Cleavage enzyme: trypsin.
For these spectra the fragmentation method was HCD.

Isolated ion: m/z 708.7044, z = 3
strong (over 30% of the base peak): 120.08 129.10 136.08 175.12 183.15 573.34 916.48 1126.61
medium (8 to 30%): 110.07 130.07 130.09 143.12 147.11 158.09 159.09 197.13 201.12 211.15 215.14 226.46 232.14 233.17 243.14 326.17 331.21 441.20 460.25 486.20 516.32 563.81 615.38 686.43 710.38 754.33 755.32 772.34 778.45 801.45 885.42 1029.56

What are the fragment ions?
175.12 is y1, 232.14 is y2, 331.21 is y3, 460.25 is y4, 573.34 is y5, 686.43 is y6, 801.45 is y7, 916.48 is y8, 1029.56 is y9, 1126.61 is y10, 563.81 is y10 2+, 243.14 is b2, 772.34 is b7, 885.42 is b8, 158.09 is y1-NH3, 486.20 is b4-H2O, 754.33 is b7-H2O, 215.14 is a2, 183.15 is internal LP-CO, 211.15 is internal LP, 326.17 is internal PLD, 441.20 is internal PLDD

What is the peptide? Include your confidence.
1) EINM[Oxidation]PNGLLPLDDILEVGR [very strong, 99%]

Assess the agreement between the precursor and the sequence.
theoretical_mz=708.7050; error=-0.9 ppm.

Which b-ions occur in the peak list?
b2, b7 and b8.

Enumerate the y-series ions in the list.
y1, y2, y3, y4, y5, y6, y7, y8, y9 and y10.